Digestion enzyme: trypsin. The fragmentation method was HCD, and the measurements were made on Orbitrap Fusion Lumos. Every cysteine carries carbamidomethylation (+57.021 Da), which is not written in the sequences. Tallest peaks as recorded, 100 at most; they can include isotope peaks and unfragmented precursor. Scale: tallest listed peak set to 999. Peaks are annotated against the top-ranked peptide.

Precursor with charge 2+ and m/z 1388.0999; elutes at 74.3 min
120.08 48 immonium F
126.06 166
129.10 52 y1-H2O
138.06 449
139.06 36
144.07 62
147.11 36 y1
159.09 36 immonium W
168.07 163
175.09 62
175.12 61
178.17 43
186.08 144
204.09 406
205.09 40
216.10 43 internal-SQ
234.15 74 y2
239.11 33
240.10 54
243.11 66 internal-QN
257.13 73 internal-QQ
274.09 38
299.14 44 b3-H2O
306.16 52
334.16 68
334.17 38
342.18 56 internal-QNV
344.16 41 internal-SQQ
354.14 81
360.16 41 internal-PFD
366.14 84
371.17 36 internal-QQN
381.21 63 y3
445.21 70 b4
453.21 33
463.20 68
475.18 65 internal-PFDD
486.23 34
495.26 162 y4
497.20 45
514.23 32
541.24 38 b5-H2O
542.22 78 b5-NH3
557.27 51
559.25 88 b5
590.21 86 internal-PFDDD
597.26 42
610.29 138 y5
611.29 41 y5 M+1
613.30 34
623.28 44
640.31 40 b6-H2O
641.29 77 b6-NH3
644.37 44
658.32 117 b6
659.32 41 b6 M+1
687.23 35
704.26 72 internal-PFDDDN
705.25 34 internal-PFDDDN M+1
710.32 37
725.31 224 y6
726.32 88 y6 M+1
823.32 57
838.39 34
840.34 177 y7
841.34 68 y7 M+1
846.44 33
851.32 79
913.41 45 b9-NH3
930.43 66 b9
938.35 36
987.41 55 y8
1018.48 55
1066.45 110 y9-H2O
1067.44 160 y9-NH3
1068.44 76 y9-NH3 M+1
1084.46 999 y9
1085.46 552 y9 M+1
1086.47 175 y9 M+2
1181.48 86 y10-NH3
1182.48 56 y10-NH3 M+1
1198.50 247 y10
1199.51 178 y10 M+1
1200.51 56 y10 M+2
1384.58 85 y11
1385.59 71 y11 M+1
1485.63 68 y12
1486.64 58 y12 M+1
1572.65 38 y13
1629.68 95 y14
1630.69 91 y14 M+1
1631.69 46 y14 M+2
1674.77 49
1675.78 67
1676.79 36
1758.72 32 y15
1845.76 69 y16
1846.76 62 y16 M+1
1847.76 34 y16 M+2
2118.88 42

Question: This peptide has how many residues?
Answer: The peptide has 25 residues.

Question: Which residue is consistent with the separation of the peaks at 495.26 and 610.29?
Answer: A residue mass of 115.03, that of aspartate (D), matches the observed gap of 115.03.

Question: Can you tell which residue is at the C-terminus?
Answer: K, lysine.

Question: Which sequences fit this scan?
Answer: {"TSQQNVSNASEGSTWNPFDDDNFSK": "confident"}

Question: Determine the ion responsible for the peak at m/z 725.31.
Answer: The signal at m/z 725.31 is annotated y6: the last 6 residues (DDNFSK), charge 1+.